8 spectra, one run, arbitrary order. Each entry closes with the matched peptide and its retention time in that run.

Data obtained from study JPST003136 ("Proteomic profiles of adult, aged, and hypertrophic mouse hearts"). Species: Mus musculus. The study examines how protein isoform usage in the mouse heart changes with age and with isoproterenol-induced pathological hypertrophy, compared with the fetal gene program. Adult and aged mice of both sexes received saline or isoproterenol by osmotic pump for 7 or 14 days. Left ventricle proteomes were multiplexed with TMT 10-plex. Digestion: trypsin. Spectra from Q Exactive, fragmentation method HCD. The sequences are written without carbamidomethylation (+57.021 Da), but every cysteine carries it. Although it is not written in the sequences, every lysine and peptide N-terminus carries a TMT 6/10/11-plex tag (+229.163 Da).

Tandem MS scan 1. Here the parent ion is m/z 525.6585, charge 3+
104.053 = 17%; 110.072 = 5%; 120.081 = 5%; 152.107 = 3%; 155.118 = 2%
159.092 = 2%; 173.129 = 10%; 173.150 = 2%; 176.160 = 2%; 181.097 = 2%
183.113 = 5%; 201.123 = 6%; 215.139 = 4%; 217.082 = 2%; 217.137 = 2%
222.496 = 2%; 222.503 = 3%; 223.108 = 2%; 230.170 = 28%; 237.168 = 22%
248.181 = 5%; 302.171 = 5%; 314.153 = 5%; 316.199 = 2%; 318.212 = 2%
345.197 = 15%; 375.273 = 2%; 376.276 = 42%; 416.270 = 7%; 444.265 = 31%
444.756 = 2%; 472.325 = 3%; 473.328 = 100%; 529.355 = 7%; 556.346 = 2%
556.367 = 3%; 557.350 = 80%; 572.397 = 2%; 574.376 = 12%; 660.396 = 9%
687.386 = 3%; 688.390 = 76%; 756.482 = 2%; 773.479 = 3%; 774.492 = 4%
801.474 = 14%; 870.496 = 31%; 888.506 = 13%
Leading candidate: DVLMISLTPK
Estimated probability: 99%
Peak labels: imm M 104.053, IS-CO internal 173.129, IS-H2O internal 183.113, IS internal 201.123, LT internal 215.139, intact tag 230.170, y2 2+ 237.168, SLT internal 302.171, b1 345.197, y1 376.276, a2 416.270, b2 444.265, y2 473.328, a3 529.355, y3-H2O 556.367, b3 557.350, y3 574.376, a4 660.396, b4 688.390, y5-H2O 756.482, a5 773.479, y5 774.492, b5 801.474, b6-H2O 870.496, b6 888.506
Eluted at 68.8 min

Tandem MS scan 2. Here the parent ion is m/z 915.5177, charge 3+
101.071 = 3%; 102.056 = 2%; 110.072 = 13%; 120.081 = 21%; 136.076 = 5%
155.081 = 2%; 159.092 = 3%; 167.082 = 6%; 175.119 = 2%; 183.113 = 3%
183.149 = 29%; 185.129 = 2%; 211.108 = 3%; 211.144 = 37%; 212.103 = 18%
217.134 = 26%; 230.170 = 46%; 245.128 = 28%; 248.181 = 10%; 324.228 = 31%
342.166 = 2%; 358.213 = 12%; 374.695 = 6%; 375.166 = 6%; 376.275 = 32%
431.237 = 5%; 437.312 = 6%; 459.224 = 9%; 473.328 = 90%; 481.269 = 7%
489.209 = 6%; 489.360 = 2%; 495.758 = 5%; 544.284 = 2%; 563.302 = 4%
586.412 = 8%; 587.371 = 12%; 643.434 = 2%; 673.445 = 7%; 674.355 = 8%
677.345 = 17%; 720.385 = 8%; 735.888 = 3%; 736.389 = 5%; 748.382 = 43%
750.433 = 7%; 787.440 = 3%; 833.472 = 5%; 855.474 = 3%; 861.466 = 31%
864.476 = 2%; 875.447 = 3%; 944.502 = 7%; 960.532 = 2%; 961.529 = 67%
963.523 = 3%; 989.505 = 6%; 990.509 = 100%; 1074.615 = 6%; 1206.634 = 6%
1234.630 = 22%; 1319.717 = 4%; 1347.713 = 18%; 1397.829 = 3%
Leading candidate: EGFNALEPFLPILIPNYNPK
Estimated probability: 99%
Peak labels: imm E 102.056, imm F 120.081, imm Y 136.076, LP-CO internal 183.149, AL internal 185.129, LP internal 211.144, PN internal 212.103, PF-CO internal 217.134, intact tag 230.170, PF internal 245.128, LPI internal 324.228, PFL internal 358.213, PNY internal 375.166, y1 376.275, LPIL internal 437.312, y2 473.328, y6 2+ 481.269, PNYN internal 489.209, b3 563.302, y3 587.371, b4 677.345, a5 720.385, b5 748.382, y4 750.433, a6 833.472, b6 861.466, y5 864.476, y6-NH3 944.502, y6 961.529, b7 990.509, y7 1074.615, a9 1206.634, b9 1234.630, a10 1319.717, b10 1347.713, y10 1397.829
Eluted at 96.1 min

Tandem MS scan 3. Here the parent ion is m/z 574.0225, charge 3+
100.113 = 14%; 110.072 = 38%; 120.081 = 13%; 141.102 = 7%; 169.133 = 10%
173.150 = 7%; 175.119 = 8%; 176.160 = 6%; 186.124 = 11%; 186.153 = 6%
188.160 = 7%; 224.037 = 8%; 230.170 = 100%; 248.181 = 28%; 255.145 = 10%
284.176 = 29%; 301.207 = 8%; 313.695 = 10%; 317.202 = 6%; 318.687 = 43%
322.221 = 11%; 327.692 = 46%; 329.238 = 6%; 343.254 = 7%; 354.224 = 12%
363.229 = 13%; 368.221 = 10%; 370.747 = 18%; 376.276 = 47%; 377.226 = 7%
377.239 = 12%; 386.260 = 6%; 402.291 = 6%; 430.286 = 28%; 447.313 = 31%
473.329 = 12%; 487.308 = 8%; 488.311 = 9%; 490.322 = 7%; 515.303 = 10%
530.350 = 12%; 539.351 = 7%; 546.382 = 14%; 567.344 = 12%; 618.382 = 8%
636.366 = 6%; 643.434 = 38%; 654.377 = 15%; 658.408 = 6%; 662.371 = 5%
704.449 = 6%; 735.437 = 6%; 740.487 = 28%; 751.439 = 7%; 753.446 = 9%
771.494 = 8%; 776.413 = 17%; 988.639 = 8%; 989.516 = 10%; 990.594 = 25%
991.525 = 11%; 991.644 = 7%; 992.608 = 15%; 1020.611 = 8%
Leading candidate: SLHSVINPPVAK
Estimated probability: 99%
Peak labels: imm H 110.072, intact tag 230.170, b3 2+ 284.176, b1 317.202, b4-H2O 2+ 318.687, y4 2+ 322.221, b4 2+ 327.692, b5-H2O 2+ 368.221, y5 2+ 370.747, y1 376.276, b5 2+ 377.226, a2 402.291, b2 430.286, y2 447.313, a3 539.351, y3 546.382, b3 567.344, b4-H2O 636.366, y4 643.434, b4 654.377, b5-H2O 735.437, y5 740.487, b5 753.446
Eluted at 44.3 min

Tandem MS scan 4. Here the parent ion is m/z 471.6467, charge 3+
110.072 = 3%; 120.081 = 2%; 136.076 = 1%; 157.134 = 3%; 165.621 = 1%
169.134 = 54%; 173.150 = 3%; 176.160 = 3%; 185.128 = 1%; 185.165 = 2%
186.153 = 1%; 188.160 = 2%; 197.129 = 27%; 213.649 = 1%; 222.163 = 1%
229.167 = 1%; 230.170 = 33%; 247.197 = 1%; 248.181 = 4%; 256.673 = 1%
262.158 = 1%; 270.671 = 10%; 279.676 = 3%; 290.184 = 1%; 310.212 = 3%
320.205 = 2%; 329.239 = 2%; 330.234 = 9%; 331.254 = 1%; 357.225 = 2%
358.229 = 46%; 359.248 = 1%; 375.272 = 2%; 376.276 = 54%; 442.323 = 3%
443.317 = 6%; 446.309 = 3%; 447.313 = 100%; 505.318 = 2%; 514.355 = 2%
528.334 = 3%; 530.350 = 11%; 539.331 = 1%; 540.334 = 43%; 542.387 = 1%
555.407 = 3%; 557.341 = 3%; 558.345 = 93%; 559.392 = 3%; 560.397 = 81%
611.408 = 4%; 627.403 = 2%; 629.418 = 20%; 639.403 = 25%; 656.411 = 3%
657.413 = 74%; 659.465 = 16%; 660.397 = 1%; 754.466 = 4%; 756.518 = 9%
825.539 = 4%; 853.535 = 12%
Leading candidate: QLSVPVIAK
Estimated probability: 99%
Peak labels: IA-CO internal 157.134, VP-CO internal 169.134, IA internal 185.128, VP internal 197.129, intact tag 230.170, PVI internal 310.212, y4 2+ 330.234, b1 358.229, y1-NH3 359.248, y1 376.276, a2 443.317, y2 447.313, a3 530.350, b3-H2O 540.334, y3-H2O 542.387, b3 558.345, y3 560.397, a4 629.418, b4-H2O 639.403, b4 657.413, y4 659.465, b5 754.466, y5 756.518, a6 825.539, b6 853.535
Eluted at 56.4 min

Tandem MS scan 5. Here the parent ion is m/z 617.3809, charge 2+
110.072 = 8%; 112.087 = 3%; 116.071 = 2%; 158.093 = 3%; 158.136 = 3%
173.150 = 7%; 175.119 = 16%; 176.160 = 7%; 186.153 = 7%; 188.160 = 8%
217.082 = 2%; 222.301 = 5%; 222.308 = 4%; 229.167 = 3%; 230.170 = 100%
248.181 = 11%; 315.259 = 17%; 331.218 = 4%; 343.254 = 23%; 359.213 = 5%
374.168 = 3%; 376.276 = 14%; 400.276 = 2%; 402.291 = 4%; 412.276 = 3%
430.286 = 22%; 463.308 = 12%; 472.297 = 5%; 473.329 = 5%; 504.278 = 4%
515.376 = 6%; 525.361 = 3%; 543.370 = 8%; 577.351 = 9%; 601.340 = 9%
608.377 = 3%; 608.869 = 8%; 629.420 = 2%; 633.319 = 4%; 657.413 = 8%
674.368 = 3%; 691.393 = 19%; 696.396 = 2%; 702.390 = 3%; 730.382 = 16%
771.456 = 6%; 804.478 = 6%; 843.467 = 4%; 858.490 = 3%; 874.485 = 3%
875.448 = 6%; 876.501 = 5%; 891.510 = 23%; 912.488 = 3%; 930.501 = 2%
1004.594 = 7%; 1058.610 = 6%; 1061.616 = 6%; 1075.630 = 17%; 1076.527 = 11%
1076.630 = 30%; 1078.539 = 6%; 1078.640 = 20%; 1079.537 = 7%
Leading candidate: LSINNSK
Estimated probability: 98%
Peak labels: intact tag 230.170, a1 315.259, b1 343.254, y1 376.276, a2 402.291, b2-H2O 412.276, b2 430.286, y2 463.308, a3 515.376, b3-H2O 525.361, b3 543.370, y3 577.351, prec-H2O 2+ 608.377, prec-NH3 2+ 608.869, a4 629.420, b4 657.413, y4-NH3 674.368, y4 691.393, b5 771.456, y5 804.478, b6 858.490, y6-NH3 874.485, y6 891.510
Eluted at 37.5 min

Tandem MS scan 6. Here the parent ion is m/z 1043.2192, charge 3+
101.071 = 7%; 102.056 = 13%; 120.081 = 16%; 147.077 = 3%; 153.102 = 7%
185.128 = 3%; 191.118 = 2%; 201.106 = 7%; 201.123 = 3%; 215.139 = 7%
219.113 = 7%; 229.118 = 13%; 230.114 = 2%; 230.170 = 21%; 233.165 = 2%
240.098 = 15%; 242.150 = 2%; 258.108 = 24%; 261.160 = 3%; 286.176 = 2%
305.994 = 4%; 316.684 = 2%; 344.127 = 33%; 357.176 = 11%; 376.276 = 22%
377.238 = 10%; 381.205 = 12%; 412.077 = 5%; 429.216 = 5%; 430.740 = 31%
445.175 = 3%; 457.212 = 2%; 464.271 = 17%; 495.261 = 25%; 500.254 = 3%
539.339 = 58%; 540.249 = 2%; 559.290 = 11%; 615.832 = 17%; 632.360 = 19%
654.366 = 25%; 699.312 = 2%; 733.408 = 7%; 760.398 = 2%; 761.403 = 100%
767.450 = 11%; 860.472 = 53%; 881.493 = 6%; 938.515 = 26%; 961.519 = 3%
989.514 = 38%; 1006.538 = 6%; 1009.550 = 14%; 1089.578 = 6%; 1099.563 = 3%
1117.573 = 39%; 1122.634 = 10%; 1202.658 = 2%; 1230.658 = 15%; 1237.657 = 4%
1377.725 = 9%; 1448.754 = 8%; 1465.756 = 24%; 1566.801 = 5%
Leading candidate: FSPAEVEQLFALTPMDLAGNIDYK
Estimated probability: 99%
Peak labels: imm Q 101.071, imm E 102.056, imm F 120.081, AL internal 185.128, FA-CO internal 191.118, EV-CO internal 201.123, LT internal 215.139, FA internal 219.113, EV internal 229.118, EQ-CO internal 230.114, intact tag 230.170, LF-CO internal 233.165, EQ-H2O internal 240.098, QL internal 242.150, EQ internal 258.108, LF internal 261.160, ALT internal 286.176, PMD internal 344.127, VEQ internal 357.176, y1 376.276, b1 377.238, TPMD internal 445.175, PMDL internal 457.212, b2 464.271, y2 539.339, b4 632.360, y3 654.366, a5 733.408, b5 761.403, y4 767.450, b6 860.472, y5 881.493, y6 938.515, a7 961.519, b7 989.514, y7 1009.550, a8 1089.578, b8-H2O 1099.563, b8 1117.573, y8 1122.634, a9 1202.658, b9 1230.658, y9 1237.657, b10 1377.725, b11 1448.754, y11 1465.756, y12 1566.801
Eluted at 101.7 min

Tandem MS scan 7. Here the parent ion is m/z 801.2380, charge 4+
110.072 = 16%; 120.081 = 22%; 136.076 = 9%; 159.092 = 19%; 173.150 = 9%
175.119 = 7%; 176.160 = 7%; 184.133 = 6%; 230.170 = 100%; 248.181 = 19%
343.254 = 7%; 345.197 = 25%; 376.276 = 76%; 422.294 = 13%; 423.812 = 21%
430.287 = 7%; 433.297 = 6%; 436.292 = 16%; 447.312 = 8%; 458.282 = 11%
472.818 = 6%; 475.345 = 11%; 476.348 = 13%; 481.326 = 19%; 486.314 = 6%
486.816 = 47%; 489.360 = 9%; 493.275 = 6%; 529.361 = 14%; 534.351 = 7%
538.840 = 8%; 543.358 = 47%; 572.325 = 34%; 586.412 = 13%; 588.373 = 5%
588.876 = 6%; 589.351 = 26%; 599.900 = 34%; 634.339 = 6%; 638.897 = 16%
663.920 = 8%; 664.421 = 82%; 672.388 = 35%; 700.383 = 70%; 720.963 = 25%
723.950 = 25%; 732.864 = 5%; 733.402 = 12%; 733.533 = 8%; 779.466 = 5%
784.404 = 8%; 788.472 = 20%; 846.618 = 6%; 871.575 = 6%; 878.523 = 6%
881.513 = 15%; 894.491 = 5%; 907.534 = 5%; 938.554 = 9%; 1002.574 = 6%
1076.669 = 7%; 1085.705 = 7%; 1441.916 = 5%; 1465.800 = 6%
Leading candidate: KNGLTLIELWEGLTVDDIKK
Estimated probability: 99%
Peak labels: imm W 159.092, intact tag 230.170, y1 376.276, y3 2+ 423.812, b4 2+ 436.292, y4 2+ 481.326, b5 2+ 486.816, b6-H2O 2+ 534.351, y5 2+ 538.840, b6 2+ 543.358, y6 2+ 588.373, y6 2+ iso1 588.876, b7 2+ 599.900, y7 2+ 638.897, b8 2+ 664.421, b9 2+ 720.963, y9 2+ 723.950, y2 733.533, y10-H2O 2+ 779.466, y10 2+ 788.472, y3 846.618, b4 871.575, b11 2+ 878.523, y11 2+ 881.513, y13 2+ 1002.574, y5 1076.669, b6 1085.705
Eluted at 82.8 min

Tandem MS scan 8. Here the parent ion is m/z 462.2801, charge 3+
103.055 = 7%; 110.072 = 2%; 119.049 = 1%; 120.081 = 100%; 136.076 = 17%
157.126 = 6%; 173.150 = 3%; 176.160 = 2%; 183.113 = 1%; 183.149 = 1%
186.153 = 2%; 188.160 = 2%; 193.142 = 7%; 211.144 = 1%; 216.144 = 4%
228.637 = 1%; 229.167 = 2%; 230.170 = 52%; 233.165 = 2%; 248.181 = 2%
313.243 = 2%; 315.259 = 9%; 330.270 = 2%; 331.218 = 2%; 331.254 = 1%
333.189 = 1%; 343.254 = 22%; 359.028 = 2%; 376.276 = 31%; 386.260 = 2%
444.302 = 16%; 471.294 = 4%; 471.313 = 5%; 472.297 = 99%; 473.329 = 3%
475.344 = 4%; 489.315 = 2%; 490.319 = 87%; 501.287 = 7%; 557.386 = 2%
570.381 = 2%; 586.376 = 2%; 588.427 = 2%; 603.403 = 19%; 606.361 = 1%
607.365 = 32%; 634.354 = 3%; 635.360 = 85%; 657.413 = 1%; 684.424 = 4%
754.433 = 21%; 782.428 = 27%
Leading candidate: LEYFINK
Estimated probability: 99%
Peak labels: imm F 120.081, imm Y 136.076, intact tag 230.170, a1 315.259, b1 343.254, y1 376.276, a2 444.302, b2 472.297, y2 490.319, y3-NH3 586.376, y3 603.403, a3 607.365, b3 635.360, a4 754.433, b4 782.428
Eluted at 62.2 min